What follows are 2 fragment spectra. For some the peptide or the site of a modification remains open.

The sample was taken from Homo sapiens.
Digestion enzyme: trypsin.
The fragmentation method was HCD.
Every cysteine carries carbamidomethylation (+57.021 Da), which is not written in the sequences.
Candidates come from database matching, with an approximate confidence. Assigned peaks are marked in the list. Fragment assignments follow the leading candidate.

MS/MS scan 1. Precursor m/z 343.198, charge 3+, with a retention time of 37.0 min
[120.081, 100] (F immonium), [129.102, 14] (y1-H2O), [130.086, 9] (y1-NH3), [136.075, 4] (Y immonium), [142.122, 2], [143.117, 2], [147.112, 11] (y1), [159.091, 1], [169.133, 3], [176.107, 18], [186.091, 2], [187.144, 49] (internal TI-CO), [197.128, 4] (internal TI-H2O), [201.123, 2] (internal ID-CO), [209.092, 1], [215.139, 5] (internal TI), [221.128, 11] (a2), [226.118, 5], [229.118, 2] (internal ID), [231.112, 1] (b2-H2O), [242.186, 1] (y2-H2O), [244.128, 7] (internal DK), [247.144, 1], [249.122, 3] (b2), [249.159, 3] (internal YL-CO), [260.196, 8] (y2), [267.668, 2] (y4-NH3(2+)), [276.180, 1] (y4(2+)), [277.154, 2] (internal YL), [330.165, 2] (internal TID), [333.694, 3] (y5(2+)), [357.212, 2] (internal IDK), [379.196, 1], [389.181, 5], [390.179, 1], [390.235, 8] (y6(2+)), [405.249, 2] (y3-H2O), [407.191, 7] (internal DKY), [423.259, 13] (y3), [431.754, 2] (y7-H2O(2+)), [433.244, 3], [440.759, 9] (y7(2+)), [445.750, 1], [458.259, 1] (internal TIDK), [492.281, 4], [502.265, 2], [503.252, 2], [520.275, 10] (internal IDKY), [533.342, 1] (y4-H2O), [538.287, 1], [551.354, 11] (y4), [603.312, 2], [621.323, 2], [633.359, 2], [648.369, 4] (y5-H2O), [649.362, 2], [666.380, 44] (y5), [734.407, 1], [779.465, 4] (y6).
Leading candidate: FTIDKYLK
Estimated confidence: very strong, 99%
Species: Homo sapiens; Order not shown by the fragments: none

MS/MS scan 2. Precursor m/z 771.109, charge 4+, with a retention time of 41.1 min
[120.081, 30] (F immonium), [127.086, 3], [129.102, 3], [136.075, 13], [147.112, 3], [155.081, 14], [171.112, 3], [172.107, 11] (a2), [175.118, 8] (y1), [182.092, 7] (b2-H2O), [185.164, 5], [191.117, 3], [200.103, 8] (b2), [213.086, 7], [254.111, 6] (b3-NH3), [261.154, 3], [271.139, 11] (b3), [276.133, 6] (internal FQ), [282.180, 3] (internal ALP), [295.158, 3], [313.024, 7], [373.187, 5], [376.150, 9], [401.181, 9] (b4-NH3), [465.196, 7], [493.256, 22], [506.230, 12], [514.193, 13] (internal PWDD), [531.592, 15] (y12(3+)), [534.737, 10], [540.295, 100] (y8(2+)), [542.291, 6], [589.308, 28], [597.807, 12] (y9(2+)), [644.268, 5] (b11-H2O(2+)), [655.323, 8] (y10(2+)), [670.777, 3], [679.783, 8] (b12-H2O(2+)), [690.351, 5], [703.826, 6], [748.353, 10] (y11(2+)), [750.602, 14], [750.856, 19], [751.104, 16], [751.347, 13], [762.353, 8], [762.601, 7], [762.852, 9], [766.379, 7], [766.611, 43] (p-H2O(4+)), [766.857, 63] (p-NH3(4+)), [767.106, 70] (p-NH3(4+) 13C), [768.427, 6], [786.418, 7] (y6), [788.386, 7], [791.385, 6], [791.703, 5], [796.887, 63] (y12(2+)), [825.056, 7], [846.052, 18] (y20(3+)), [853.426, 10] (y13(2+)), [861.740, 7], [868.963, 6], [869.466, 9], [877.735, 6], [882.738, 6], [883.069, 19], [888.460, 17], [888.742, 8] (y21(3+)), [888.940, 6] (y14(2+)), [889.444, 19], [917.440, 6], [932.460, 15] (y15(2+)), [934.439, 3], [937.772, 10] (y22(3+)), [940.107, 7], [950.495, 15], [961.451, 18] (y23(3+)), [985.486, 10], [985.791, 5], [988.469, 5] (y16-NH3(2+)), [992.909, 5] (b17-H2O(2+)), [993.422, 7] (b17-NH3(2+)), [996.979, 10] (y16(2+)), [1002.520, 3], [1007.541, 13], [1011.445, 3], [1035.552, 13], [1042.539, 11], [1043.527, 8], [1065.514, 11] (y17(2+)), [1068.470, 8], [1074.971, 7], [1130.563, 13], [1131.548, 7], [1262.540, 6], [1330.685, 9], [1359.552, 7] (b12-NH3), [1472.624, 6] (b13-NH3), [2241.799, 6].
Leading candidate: QAAFQM[+15.9949]QMHESALPWDDHRPQVTWR
Estimated confidence: weak, 55%
Not ruled out: QAAFQMQM[+15.9949]HESALPWDDHRPQVTWR [weak, 45%]
The site of the modification is ambiguous.
Species: Homo sapiens